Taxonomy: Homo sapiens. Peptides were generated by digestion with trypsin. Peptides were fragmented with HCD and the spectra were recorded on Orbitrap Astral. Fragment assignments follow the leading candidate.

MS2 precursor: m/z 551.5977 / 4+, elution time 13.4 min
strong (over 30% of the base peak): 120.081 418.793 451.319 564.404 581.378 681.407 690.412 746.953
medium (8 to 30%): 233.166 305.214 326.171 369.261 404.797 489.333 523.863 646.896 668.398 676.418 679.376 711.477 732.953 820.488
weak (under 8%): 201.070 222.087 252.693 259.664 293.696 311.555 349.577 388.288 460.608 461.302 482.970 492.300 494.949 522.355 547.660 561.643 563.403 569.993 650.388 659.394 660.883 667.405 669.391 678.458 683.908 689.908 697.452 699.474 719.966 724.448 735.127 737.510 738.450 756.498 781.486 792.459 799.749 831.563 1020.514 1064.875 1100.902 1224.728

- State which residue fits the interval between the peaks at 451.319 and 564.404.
  gap=113.085; residue=leucine or isoleucine (L/I); residue mass=113.084

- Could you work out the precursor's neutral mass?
  2202.362 Da. Working: subtract the proton mass 1.00728 from the m/z, then multiply by 4.

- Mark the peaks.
  451.319,y1
564.404,y2
711.477,y3
737.510,b1
369.261,b1^2
418.793,b2^2
523.863,b4^2
581.378,b5^2
646.896,b6^2
690.412,b7^2
746.953,b8^2
820.488,b9^2
681.407,b7-H2O^2
735.127,prec^3
326.171,PLD internal
120.081,imm(F)
305.214,whole tag

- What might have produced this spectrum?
    [+304.2071]-K[+304.2071]VPLDMSLFLK[+304.2071] (prob. 99%)

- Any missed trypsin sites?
  1, C-terminal to K1.